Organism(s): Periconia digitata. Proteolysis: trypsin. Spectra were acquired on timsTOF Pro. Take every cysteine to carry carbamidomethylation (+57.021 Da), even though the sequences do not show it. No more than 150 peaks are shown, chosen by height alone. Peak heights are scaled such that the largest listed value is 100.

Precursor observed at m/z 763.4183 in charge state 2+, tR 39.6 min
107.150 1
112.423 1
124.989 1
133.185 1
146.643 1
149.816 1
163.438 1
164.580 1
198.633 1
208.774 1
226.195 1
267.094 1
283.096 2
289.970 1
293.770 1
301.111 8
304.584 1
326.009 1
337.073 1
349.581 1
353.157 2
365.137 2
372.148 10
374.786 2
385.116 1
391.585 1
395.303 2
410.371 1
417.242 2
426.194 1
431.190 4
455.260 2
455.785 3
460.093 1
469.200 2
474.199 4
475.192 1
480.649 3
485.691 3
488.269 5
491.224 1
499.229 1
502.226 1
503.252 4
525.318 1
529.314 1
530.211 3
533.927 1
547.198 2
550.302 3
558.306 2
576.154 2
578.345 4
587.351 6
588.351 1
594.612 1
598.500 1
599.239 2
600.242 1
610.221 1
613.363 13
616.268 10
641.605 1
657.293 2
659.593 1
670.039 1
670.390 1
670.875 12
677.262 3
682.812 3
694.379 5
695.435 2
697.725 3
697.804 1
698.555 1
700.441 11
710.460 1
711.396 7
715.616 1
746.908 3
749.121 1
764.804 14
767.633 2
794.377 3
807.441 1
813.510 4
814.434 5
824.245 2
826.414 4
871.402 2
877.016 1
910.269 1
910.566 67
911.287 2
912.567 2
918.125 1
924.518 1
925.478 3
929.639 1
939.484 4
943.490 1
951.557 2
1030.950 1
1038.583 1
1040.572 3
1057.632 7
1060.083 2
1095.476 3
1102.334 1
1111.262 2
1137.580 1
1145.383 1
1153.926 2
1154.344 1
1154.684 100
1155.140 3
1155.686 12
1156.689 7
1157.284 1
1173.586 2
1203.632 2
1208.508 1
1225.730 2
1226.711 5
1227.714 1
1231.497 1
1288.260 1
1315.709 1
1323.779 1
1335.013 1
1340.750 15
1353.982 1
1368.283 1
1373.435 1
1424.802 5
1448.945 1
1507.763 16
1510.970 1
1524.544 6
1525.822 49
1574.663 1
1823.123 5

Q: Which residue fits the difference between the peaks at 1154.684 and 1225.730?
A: A difference of 71.046 is observed; it matches alanine (A), residue mass 71.037.

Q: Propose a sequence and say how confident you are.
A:
#1 NADAPFPILVALER: 99%

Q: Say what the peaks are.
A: b3 301.111, b4 372.148, y3 417.242, internal-DAPF 431.190, internal-PFPI 455.260, y8²⁺ 455.785, b5 469.200, y9²⁺ 529.314, y5 587.351, y5+i 588.351, b6-NH3 599.239, b6-NH3+i 600.242, y11²⁺ 613.363, b6 616.268, y12²⁺ 670.875, y7 813.510, y8 910.566, b9 939.484, y9 1057.632, y10 1154.684, y10+i 1155.686, y10+2i 1156.689, y11 1225.730, y12 1340.750, precursor 1525.822

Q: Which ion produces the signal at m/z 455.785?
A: It is y8²⁺ at m/z 455.785: the last 8 residues (PILVALER), charge 2+.

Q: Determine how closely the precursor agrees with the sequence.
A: From the calculated m/z, 763.4223, an error of -5.2 ppm follows.

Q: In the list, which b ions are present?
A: b3, b4, b5, b6 and b9.